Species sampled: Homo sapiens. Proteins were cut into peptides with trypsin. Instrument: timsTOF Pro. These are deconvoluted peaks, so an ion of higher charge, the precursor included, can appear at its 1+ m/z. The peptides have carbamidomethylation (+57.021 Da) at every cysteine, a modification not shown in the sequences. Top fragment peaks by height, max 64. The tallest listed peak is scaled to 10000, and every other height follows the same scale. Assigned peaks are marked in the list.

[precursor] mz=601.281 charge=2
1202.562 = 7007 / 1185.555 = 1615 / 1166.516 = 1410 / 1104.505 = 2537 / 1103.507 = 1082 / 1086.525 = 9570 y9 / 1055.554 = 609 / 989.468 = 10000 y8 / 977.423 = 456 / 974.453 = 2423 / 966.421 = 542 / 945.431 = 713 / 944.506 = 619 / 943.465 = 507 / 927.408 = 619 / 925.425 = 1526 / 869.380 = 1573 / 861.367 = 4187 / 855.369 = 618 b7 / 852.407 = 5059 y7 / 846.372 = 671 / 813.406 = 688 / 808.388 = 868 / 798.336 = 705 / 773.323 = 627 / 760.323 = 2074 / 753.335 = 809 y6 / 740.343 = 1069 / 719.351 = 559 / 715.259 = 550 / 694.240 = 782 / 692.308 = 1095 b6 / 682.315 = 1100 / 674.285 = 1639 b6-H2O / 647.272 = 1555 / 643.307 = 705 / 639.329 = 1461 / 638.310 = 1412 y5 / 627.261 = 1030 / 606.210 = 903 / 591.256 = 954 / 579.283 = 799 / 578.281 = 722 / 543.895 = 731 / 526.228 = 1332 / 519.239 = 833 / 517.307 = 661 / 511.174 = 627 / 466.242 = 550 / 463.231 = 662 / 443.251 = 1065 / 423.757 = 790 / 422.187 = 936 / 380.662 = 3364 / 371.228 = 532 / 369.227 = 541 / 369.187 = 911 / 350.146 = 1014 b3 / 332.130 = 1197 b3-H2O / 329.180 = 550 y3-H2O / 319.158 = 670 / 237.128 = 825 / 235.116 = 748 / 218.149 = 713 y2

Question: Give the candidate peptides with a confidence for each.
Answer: DPHVDQYEAK [0.99]

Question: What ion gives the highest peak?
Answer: The identity of the m/z 989.468 peak is y8: the last 8 residues (HVDQYEAK), charge 1+.

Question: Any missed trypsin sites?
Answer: None present.